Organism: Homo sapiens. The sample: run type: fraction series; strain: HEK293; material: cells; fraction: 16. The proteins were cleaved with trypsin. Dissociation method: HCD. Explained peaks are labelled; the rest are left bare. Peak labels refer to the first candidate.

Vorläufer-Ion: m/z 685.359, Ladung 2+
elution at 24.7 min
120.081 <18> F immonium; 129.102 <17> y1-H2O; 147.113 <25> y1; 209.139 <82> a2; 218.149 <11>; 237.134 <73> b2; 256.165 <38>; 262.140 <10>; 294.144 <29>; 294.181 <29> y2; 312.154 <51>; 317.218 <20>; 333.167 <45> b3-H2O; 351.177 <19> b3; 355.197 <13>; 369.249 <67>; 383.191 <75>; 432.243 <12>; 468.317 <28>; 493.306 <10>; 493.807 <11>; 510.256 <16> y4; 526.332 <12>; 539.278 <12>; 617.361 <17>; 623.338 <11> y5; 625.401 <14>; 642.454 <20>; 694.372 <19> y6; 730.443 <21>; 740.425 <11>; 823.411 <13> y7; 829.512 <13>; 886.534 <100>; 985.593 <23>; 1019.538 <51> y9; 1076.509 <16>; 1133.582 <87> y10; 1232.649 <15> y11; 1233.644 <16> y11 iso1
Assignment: HVNPVQ(deam)ALSEFK
Confidence: near certain
Modified residues: deamidation on Q6
Chemical formula: C62H96N16O19
Bonds covered: 9 of 11
Protein: Catenin alpha-1 (CTNNA1, P35221)
Residues: 890-901
Protein's organism: Homo sapiens
Observed mass: 1368.703 Da